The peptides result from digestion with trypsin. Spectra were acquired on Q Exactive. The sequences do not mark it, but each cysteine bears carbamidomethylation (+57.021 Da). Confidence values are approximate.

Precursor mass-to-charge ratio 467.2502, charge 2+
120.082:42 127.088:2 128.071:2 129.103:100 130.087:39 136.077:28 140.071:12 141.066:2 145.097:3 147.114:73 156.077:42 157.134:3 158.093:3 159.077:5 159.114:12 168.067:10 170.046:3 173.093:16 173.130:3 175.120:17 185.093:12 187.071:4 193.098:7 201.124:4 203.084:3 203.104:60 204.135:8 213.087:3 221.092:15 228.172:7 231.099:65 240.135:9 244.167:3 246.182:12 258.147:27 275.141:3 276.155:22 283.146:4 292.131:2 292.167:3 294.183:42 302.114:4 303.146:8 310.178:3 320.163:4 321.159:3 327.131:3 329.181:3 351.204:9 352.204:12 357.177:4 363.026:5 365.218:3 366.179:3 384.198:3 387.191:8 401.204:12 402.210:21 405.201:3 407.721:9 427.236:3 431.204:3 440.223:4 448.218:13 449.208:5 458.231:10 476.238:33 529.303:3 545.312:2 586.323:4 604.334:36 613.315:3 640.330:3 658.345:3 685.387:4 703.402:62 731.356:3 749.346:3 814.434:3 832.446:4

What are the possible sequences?
1. TEVKAEEK, 0.99

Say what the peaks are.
{"129.103": "y1-18", "130.087": "y1-17", "147.114": "y1", "203.104": "a2", "213.087": "b2-18", "228.172": "internal-VK", "231.099": "b2", "258.147": "y2-18", "276.155": "y2", "321.159": "b6-17^2+", "352.204": "y6^2+", "387.191": "y3-18", "405.201": "y3", "407.721": "y7-18^2+", "458.231": "y4-18", "476.238": "y4", "529.303": "b5", "586.323": "y5-18", "604.334": "y5", "640.330": "b6-18", "658.345": "b6", "685.387": "y6-18", "703.402": "y6", "814.434": "y7-18", "832.446": "y7"}